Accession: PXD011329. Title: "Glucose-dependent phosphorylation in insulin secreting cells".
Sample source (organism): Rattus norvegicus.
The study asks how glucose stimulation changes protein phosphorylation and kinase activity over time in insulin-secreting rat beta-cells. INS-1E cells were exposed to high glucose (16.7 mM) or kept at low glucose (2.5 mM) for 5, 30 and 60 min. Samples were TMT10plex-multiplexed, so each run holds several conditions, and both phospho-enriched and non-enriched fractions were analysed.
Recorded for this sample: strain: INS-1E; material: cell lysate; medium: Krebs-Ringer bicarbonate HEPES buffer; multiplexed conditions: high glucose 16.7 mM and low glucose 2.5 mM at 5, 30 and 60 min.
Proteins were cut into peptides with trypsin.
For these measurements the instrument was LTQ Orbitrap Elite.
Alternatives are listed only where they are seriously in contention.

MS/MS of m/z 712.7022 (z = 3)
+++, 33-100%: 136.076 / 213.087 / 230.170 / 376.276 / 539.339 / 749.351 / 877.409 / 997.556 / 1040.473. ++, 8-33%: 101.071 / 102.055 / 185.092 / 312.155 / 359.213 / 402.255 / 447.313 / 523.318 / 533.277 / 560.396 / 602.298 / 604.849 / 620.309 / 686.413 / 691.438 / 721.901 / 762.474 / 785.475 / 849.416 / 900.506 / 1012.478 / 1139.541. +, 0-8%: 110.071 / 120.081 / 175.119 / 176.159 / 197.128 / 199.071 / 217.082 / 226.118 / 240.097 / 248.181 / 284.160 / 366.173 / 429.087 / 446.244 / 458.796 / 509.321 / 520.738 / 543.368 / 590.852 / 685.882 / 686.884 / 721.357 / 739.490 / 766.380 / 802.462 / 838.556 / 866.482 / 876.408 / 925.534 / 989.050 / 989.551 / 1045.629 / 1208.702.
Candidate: (tmt)-ESSSEQYVPDVFYK(tmt)
Assignment confidence: high, 99%
Molecular formula: C92[13C]8H148N18[15N]2O31
Error: +0.9 ppm
Explained intensity: 72%
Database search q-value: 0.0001
Species: Rattus norvegicus
Observed mass: 2135.085 Da
Residues whose order the peaks leave open: none
Annotated peaks: 101.071 (imm(Q)), 102.055 (imm(E)), 120.081 (imm(F)), 136.076 (imm(Y)), 185.092 (internal PD-CO), 197.128 (internal VP), 199.071 (internal SE-H2O), 213.087 (internal PD), 217.082 (internal SE), 230.170 (cleaved tag), 312.155 (internal VPD), 359.213 (b1), 376.276 (y1), 446.244 (b2), 533.277 (b3), 539.339 (y2), 602.298 (b4-H2O), 620.309 (b4), 686.413 (y3), 721.357 (a5), 749.351 (b5), 785.475 (y4), 849.416 (a6), 877.409 (b6), 900.506 (y5), 997.556 (y6), 1012.478 (a7), 1040.473 (b7), 1139.541 (b8)